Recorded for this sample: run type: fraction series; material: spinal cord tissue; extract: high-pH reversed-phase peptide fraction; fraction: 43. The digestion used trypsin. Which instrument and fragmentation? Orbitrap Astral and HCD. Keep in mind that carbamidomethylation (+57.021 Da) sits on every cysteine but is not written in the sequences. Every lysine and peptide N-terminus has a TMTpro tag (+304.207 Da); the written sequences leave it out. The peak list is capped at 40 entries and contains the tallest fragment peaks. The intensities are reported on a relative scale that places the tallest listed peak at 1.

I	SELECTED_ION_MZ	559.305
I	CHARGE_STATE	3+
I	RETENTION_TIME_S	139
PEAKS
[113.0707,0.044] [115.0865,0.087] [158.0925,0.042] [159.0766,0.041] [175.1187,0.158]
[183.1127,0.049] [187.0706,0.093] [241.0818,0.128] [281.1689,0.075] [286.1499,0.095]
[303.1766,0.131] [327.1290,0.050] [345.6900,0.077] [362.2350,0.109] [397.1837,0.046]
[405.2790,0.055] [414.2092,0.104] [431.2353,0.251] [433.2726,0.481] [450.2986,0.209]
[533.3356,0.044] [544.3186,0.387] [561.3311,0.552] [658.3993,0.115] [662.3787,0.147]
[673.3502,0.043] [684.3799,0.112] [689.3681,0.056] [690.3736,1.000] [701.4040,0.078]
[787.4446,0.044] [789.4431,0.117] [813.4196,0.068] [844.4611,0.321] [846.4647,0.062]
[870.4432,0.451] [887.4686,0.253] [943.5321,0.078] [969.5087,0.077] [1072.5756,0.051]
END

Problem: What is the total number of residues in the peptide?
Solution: Its length is 12 residues.

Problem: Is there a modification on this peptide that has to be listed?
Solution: Yes, list citrullination on R8.

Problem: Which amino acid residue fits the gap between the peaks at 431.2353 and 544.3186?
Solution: The residue mass of leucine or isoleucine (L/I) is 113.0841, which matches the gap of 113.0833.

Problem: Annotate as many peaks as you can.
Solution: 158.0925 (y1-NH3); 159.0766 (internal GE-CO); 175.1187 (y1); 187.0706 (internal GE); 286.1499 (y2-NH3); 303.1766 (y2); 362.2350 (b1); 405.2790 (a2); 414.2092 (y3-NH3); 431.2353 (y3); 433.2726 (b2); 533.3356 (a3); 544.3186 (y4); 561.3311 (b3); 662.3787 (a4); 673.3502 (b4-NH3); 684.3799 (y5-NH3); 690.3736 (b4); 701.4040 (y5); 789.4431 (b5); 813.4196 (y6-NH3); 846.4647 (b6); 870.4432 (y7-NH3); 887.4686 (y7); 969.5087 (y8-NH3)

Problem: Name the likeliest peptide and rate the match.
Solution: GAQEVGER(+0.98)LQQR, probable

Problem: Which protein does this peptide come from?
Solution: Plectin (PLEC, Q15149), residues 1292 to 1303.